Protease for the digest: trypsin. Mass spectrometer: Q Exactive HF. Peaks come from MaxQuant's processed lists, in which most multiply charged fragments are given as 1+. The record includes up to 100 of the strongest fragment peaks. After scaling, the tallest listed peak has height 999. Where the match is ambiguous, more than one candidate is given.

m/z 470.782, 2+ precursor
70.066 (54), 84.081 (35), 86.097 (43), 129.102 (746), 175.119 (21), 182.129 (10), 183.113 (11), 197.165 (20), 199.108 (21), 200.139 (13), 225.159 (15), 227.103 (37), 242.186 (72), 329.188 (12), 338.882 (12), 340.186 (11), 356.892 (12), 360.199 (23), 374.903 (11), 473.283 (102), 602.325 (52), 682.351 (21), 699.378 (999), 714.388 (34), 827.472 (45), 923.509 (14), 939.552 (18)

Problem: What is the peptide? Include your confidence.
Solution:
* LKPELGQR, 0.99

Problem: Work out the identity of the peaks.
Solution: 175.12: y1; 360.20: y3; 473.28: y4; 602.33: y5; 699.38: y6; 827.47: y7; 242.19: b2; 682.35: y6-NH3; 225.16: b2-NH3; 199.11: int PE-CO; 227.10: int PE; 340.19: int PEL; 70.07: imm(P); 84.08: imm(K-NH3); 86.10: imm(L/I)

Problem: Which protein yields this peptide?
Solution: Uncharacterized protein (NVIE_005910, A0A060HGU1), residues 394 to 401.

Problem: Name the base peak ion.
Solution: The ion y6 gives the peak at m/z 699.378; it corresponds to the last 6 residues (PELGQR), charge 1+.

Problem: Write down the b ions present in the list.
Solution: b2.

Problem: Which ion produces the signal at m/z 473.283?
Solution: For m/z 473.283, the assignment is y4: the last 4 residues (LGQR), charge 1+.